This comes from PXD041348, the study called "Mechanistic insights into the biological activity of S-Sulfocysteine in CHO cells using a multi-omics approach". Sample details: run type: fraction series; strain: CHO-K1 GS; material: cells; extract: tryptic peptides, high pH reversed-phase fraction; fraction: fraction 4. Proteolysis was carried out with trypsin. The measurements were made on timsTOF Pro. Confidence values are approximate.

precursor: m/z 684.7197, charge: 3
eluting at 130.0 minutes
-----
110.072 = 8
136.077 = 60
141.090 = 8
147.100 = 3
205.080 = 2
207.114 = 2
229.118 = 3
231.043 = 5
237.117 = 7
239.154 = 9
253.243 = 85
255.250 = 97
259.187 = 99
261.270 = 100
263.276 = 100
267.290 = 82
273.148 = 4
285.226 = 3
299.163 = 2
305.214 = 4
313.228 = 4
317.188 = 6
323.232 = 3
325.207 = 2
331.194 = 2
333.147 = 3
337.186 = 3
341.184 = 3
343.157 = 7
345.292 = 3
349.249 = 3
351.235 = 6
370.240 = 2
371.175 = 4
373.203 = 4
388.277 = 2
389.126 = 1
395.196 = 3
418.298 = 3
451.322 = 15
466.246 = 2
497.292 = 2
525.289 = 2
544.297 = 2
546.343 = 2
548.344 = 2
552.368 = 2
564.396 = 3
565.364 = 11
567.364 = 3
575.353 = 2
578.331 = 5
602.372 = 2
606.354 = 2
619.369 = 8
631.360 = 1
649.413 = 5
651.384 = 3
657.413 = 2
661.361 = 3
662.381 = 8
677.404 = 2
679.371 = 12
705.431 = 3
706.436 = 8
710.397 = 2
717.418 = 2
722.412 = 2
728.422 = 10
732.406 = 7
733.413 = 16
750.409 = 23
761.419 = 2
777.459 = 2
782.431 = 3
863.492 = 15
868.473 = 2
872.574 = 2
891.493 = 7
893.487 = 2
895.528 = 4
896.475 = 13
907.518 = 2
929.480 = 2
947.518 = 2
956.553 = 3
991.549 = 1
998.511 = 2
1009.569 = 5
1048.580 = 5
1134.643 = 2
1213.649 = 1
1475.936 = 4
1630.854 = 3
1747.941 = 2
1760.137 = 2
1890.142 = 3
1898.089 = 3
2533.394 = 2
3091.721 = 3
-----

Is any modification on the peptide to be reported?
Yes, this peptide has a TMTpro tag on the N-terminus, carbamidomethylation on C1 and a TMTpro tag on K12.

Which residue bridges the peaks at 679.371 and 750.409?
The two peaks differ by 71.038; this matches alanine (A), residue mass 71.037.

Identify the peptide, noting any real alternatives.
  [TMTpro]-C[Carbamidomethyl]LTALQGLYYNK[TMTpro] (confidence 98%)

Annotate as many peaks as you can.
[(451.322, "y1"), (565.364, "y2"), (728.422, "y3"), (891.493, "y4"), (578.331, "b2"), (679.371, "b3"), (750.409, "b4"), (863.492, "b5"), (991.549, "b6"), (1048.580, "b7"), (548.344, "y2-NH3"), (661.361, "b3-H2O"), (732.406, "b4-H2O"), (651.384, "a3"), (136.077, "imm(Y)"), (305.214, "intact tag")]

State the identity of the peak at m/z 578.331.
The ion observed at m/z 578.331 is b2. It represents the first 2 residues (CL), charge 1+.

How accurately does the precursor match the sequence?
The computed m/z is 684.7196; the error is therefore +0.1 ppm.

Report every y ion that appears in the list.
y1, y2, y3 and y4.